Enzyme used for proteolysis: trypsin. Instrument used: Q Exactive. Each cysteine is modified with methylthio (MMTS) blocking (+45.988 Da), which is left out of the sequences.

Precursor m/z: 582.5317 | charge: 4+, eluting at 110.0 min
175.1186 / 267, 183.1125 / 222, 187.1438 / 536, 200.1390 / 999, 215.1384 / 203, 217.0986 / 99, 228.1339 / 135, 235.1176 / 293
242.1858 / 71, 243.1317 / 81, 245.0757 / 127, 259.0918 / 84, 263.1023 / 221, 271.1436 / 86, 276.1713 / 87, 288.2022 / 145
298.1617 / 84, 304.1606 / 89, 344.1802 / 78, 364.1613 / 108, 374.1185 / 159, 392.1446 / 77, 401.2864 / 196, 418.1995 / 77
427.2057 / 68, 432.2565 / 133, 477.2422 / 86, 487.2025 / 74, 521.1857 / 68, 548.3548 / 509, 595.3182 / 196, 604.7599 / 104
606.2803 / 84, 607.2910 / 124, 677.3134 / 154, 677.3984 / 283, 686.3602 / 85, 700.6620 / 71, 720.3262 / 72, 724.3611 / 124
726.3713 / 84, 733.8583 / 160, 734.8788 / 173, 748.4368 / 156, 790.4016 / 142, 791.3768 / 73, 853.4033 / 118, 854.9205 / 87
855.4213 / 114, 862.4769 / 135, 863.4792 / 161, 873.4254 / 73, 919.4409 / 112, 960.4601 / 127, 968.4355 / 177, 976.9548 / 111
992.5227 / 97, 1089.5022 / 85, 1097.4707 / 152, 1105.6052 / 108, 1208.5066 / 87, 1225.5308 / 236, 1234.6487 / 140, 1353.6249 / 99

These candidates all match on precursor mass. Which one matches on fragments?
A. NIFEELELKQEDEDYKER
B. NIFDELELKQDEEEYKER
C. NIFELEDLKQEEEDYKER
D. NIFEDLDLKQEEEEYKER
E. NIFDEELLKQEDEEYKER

Option E, NIFDEELLKQEDEEYKER.

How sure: 99%
Peak assignments: y1 175.12, a2 200.14, internal EL-28 215.14, b2 228.13, internal LK 242.19, internal EL 243.13, internal DE 245.08, internal EE 259.09, internal FD 263.10, y4^2 298.16, y2 304.16, internal DEE 374.12, internal FDE 392.14, y6-18^2 418.20, y6^2 427.21, y3 432.26, internal DEEL 487.20, internal FDEE 521.19, y4 595.32, y9-17^2 604.76, y10^2 677.31, y16^3 700.66, y5 724.36, y11^2 733.86, y12^2 790.40, y6 853.40, y13^2 854.92, y13^2 iso1 855.42, y14^2 919.44, y7 968.44, y15^2 976.95, y8 1097.47, y9-17 1208.51, y9 1225.53, y10 1353.62
Likely interfering peptide: FKPHELENAEFLLR, 3+, precursor 581.65. Ions: b2 276.17, y2 288.20, y3 401.29, y4 548.35, y5 677.40, y6 748.44, y7 862.48